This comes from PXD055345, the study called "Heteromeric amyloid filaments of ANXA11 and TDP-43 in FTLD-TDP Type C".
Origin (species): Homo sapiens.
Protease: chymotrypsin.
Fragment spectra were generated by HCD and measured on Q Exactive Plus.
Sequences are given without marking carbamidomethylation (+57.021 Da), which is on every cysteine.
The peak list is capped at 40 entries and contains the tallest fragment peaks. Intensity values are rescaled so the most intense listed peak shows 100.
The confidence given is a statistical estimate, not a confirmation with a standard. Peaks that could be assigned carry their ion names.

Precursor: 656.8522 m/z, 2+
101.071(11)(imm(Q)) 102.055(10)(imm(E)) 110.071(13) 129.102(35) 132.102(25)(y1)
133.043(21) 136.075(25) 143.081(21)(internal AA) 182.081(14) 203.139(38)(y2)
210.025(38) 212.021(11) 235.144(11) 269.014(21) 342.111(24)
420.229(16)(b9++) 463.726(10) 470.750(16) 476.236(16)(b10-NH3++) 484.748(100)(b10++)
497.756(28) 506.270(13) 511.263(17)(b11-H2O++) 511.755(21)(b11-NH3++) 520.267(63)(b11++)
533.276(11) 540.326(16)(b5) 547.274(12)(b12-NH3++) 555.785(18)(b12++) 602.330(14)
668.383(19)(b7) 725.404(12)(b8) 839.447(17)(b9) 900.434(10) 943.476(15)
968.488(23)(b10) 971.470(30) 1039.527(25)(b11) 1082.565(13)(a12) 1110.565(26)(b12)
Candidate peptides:
1) LQRAAGAGNEAAAL: confident
Elemental formula: C54H93N19O19; Calculated mass: 1311.6895 Da; Precursor mass error: +0.3 ppm; Explained intensity: 59%; Backbone bonds with an ion: 8 of 13; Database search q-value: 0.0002; Organism: Homo sapiens